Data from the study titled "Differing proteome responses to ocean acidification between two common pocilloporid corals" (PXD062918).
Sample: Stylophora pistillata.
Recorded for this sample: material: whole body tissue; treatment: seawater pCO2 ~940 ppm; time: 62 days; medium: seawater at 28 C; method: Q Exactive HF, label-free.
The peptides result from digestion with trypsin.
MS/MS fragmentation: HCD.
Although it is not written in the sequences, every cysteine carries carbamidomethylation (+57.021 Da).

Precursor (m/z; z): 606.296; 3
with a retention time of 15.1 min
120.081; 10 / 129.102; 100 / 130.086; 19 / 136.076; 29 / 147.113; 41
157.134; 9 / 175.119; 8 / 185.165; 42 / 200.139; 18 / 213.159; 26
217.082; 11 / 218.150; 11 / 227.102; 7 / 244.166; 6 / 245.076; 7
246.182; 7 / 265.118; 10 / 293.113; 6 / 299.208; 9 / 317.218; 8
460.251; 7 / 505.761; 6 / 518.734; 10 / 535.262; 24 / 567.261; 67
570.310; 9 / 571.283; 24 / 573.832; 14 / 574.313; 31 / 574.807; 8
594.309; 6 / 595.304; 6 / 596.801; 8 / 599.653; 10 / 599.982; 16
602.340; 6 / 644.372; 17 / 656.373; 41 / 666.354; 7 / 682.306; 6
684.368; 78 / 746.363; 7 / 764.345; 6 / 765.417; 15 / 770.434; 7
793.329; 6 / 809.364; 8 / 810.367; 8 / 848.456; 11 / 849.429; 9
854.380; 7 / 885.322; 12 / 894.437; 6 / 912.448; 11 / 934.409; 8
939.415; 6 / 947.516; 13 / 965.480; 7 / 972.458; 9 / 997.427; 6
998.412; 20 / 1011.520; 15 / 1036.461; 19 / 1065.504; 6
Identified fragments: y1-H2O at 129.102 | y1-NH3 at 130.086 | y1 at 147.113 | y2 at 218.150 | y9^2+ at 518.734 | y10-CH4SO^2+ at 535.262 | y10^2+ at 567.261 | b5 at 571.283 | a6 at 656.373 | b6-H2O at 666.354 | y6 at 682.306 | b6 at 684.368 | y7 at 810.367 | y8 at 939.415 | y9-CH4SO at 972.458 | y9 at 1036.461
Proposed peptide: EREVGIPPEQSM(ox)ETAK
Probability: 99%
Molecular formula: C75H125N21O29S
Calculated mass: 1815.8673 Da
Explained intensity: 47%
Order not shown by the fragments: E1-G5, S11-T14
Another precursor seems to contribute: AKVM(ox)AVYDAVK, charge 2, m/z 605.83; its peaks: b2 at 200.139 | y2 at 246.182 | b3 at 299.208 | y3 at 317.218 | y7 at 765.417 | b8 at 894.437 | y8 at 912.448 | b9 at 965.480 | y9 at 1011.520